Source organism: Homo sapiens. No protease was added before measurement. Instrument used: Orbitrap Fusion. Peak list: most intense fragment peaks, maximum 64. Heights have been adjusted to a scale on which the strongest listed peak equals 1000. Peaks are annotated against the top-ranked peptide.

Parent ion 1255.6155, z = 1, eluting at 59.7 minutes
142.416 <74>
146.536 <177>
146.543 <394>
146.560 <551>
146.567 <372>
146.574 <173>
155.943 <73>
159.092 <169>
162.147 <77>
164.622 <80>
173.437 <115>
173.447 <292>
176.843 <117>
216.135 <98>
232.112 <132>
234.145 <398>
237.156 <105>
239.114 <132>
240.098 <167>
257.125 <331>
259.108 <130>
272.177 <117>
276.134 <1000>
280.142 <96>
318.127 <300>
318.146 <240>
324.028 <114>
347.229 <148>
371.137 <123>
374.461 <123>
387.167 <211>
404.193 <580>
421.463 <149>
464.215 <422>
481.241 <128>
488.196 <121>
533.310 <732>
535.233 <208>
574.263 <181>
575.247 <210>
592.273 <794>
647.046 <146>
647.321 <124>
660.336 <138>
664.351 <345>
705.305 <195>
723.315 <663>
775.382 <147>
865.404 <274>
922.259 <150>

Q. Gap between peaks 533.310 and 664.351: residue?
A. The residue mass of methionine (M) is 131.040, which matches the gap of 131.041.

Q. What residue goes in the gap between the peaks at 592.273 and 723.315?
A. The step is 131.042; methionine (M) has residue mass 131.040 and matches it.

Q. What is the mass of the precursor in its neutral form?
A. The neutral mass is 1254.608 Da, from (m/z − 1.00728) × 1.

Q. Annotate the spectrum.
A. imm W at 159.09, y2-18 at 216.14, y2 at 234.15, y3 at 347.23, int(FQQ) at 404.19, b4 at 464.22, y4 at 533.31, int(FQQM) at 535.23, b5-18 at 574.26, b5-17 at 575.25, b5 at 592.27, y5-17 at 647.32, y5 at 664.35, b6-18 at 705.31, b6 at 723.32, y6-17 at 775.38

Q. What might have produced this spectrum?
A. STFQQMWISK, near certain, 99%

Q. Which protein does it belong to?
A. Actin, cytoplasmic 2 (ACTG1, P63261), residues 350 to 359; it is shared, with other genes numbering 10.

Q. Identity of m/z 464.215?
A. What appears at m/z 464.215 is b4, namely the first 4 residues (STFQ), charge 1+.